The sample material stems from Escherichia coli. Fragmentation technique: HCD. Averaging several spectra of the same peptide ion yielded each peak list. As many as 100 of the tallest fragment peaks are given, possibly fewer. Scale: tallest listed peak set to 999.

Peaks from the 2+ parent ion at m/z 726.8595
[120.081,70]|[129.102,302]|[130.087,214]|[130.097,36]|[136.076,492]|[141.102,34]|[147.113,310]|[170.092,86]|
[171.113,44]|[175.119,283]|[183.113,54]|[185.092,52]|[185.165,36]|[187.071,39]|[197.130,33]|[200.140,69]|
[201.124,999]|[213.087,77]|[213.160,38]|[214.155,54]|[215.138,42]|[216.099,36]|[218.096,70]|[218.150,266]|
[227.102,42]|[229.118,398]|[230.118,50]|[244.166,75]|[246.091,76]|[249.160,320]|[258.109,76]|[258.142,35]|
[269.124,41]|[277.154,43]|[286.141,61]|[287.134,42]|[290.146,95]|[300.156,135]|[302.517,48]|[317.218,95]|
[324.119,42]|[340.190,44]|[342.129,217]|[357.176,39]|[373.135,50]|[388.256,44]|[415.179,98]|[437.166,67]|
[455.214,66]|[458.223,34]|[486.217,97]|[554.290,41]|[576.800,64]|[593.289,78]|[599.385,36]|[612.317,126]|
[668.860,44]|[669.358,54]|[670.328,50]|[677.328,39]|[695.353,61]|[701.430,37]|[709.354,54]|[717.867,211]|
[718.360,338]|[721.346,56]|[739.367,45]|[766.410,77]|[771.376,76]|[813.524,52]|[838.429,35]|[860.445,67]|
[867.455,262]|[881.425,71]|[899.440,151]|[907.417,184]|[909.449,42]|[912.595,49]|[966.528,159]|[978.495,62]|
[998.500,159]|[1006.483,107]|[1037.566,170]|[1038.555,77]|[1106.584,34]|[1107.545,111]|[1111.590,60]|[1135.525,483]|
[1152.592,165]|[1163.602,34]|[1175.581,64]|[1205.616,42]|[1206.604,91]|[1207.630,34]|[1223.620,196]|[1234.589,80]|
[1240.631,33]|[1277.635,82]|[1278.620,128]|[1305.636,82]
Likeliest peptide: DPELVQTFYNAR, confident
Modified residues: none
Elemental formula: C65H97N17O21
Calculated mass: 1451.7045 Da
Share of listed intensity explained: 28%
Residues whose order the peaks leave open: F8-A11
Peak annotations: 175.119 (y1), 670.328 (y5), 771.376 (y6), 899.440 (y7), 998.500 (y8), 1111.590 (y9), 1240.631 (y10), 669.358 (y11 2+), 213.087 (b2), 342.129 (b3), 455.214 (b4), 554.290 (b5), 1278.620 (b11), 881.425 (y7-H2O), 1223.620 (y10-NH3), 612.317 (y10-NH3 2+), 324.119 (b3-H2O), 185.092 (a2), 717.867 (parent-H2O 2+), 718.360 (parent-NH3 2+), 340.190 (internal PEL), 120.081 (imm. F), 136.076 (imm. Y)